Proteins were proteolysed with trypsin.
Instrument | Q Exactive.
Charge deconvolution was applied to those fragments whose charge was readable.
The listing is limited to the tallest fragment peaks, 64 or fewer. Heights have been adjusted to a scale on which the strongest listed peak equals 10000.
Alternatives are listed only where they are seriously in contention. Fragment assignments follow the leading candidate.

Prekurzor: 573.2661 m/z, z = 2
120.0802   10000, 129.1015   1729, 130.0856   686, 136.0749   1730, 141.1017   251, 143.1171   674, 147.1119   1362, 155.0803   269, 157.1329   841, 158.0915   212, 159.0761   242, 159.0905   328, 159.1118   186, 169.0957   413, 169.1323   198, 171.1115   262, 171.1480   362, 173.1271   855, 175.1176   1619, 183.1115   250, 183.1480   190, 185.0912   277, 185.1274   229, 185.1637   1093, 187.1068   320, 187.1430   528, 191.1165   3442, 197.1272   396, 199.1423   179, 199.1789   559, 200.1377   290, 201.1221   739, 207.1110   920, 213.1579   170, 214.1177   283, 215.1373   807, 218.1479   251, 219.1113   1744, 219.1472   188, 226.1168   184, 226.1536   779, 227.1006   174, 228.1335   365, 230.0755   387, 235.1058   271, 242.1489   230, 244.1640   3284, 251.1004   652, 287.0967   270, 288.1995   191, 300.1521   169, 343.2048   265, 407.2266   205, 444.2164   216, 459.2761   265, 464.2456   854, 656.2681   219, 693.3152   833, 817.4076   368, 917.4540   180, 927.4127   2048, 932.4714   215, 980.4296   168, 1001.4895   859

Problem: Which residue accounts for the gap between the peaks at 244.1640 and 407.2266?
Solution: The residue matching the gap of 163.0626 is tyrosine (Y), residue mass 163.0633.

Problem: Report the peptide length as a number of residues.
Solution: Number of residues: 10.

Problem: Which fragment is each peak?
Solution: y1 +K (147.1119), y2 +P (244.1640), y3 +Y (407.2266), y4 +G (464.2456), y6 +ND (693.3152), y8 +SF (927.4127), b2 +FA (219.1113), y1-H2O (129.1015), y1-NH3 (130.0856), y2-H2O (226.1536), a2 (191.1165), int(AS) (159.0761), int(SF-CO) (207.1110), int(ND) (230.0755), int(SF) (235.1058), int(NDG) (287.0967), imm(F) (120.0802), imm(Y) (136.0749)

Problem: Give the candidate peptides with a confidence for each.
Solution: FASFNDGYPK
Confidence: 99%
Competing matches: none

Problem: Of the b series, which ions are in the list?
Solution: b2.

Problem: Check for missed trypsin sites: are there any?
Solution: No.

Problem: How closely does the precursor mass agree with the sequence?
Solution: Calculated m/z 573.2667 implies an error of -1.1 ppm.